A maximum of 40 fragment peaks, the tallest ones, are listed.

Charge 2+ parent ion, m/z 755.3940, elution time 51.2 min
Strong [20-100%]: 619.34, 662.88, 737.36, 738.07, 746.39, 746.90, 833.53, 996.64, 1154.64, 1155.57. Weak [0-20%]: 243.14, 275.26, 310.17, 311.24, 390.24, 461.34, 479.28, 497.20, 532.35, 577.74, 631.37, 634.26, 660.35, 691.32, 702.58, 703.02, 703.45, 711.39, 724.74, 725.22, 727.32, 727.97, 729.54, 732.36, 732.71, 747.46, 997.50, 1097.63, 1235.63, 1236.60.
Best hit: ANGLGTYTLSAADKK, very high, 99%
Chemical formula: C65H108N18O23; Monoisotopic mass: 1508.7835 Da; Precursor error: -6.6 ppm; Cleavages seen: 12 of 14; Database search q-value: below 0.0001; Source protein: Uncharacterized protein (AB1Y20_015426, A0AB34JYC4); Protein's organism: Prymnesium parvum; Precursor neutral mass: 1508.773 Da; Order taken from the database: A1-N2
Explained peaks:
ion	m/z
b3	243.14
y2	275.26
y3	390.24
y4	461.34
b6-NH3	497.20
y5	532.35
y6	619.34
y12 2+	634.26
b7-NH3	660.35
y13 2+	662.88
y7	732.36
p-H2O 2+	746.39
y8	833.53
y9	996.64
y9 iso1	997.50
y10	1097.63
y11	1154.64
y11 iso1	1155.57
b13	1235.63
b13 iso1	1236.60

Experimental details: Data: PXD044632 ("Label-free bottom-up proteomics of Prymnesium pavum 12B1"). The sample was prepared from Prymnesium parvum. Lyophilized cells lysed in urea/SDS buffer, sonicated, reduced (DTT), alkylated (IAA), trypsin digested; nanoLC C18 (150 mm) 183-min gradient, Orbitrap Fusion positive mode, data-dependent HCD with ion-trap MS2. The sample: strain: 12B1; material: lyophilized cell pellet; extract: tryptic peptides (urea/SDS lysate). The protease here was trypsin. For these measurements the instrument was Orbitrap Fusion and fragmentation was done by CID. Fragment m/z values are accurate only to about 0.5.